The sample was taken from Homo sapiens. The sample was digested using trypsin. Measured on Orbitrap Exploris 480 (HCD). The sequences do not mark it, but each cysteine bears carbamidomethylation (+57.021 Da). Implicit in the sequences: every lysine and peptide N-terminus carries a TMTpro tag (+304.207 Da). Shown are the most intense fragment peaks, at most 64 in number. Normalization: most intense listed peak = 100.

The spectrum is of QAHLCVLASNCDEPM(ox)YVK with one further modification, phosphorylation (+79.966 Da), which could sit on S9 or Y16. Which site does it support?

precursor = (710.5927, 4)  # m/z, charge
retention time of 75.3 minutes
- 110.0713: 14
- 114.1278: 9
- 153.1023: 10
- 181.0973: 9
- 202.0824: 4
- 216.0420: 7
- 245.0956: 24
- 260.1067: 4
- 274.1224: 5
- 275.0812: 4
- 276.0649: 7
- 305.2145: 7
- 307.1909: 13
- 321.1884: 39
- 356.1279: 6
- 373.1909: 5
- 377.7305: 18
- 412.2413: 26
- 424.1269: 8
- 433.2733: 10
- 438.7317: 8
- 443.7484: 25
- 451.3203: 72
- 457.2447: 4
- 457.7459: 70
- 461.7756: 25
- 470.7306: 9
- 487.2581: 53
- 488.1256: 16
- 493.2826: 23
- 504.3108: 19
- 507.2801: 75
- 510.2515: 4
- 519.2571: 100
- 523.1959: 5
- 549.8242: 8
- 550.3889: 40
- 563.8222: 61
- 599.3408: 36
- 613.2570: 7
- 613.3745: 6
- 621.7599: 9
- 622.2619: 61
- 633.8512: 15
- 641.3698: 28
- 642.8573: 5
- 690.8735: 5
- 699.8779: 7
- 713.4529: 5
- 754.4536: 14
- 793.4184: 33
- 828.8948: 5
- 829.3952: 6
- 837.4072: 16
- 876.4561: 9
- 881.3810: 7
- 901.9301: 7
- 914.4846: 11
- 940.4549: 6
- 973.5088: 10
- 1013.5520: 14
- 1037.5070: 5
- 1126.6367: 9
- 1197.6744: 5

Modification at Y16 explains y5^2 at 519.2571, y3 at 793.4184 and b12^2 at 837.4072; modification at S9 does not. QAHLCVLASNCDEPM(ox)Y(ph)VK, modified at Y16.

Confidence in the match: 0.99
What each peak is: [(110.0713, "imm(H)"), (202.0824, "int SN"), (216.0420, "imm(Y(ph))"), (245.0956, "int PM(ox)"), (260.1067, "int CV"), (274.1224, "int LC"), (275.0812, "int NC"), (276.0649, "int CD"), (305.2145, "intact tag"), (321.1884, "b3^2"), (373.1909, "int LCV"), (377.7305, "b4^2"), (433.2733, "b1"), (438.7317, "y4-64^2"), (451.3203, "y1"), (457.7459, "b5^2"), (470.7306, "y4^2"), (487.2581, "y5-64^2"), (488.1256, "int PM(ox)Y(ph)"), (504.3108, "b2"), (507.2801, "b6^2"), (510.2515, "int HLCV"), (519.2571, "y5^2"), (550.3889, "y2"), (563.8222, "b7^2"), (599.3408, "b8^2"), (613.3745, "a3"), (633.8512, "b9-18^2"), (641.3698, "b3"), (642.8573, "b9^2"), (690.8735, "b10-18^2"), (699.8779, "b10^2"), (754.4536, "b4"), (793.4184, "y3"), (828.8948, "b12-17^2"), (829.3952, "b12-17^2 M+1"), (837.4072, "b12^2"), (876.4561, "y4-64"), (901.9301, "b13^2"), (914.4846, "b5"), (940.4549, "y4"), (973.5088, "y5-64"), (1013.5520, "b6"), (1037.5070, "y5"), (1126.6367, "b7"), (1197.6744, "b8")]